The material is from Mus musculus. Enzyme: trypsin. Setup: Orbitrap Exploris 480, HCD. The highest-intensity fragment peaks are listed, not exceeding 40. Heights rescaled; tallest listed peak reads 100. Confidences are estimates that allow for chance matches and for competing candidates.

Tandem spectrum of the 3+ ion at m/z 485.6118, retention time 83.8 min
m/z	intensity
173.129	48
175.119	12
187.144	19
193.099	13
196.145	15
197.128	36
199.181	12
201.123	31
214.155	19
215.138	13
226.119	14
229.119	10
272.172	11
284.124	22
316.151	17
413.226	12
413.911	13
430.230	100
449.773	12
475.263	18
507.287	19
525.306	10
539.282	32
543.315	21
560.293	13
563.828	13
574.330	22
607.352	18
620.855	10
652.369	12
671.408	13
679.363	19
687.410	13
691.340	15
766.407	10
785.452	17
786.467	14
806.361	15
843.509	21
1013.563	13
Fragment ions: 173.129 is LS-CO internal, 201.123 is LS internal, 214.155 is a2+, 229.119 is LD internal, 284.124 is PGE internal, 316.151 is y3-NH3+, 430.230 is y4+, 449.773 is y8++, 507.287 is y9++, 525.306 is y5-H2O+, 539.282 is b5-H2O+, 543.315 is y5+, 563.828 is y10++, 607.352 is y11++, 652.369 is b6-H2O+, 671.408 is y6+, 766.407 is b7-H2O+, 785.452 is y7+, 1013.563 is y9+
Sequences that fit:
* QLSLDINKLPGEK: 0.99
Modifications: none
Chemical formula: C64H111N17O21
Intensity explained: 57%
Bond coverage: 8 of 12
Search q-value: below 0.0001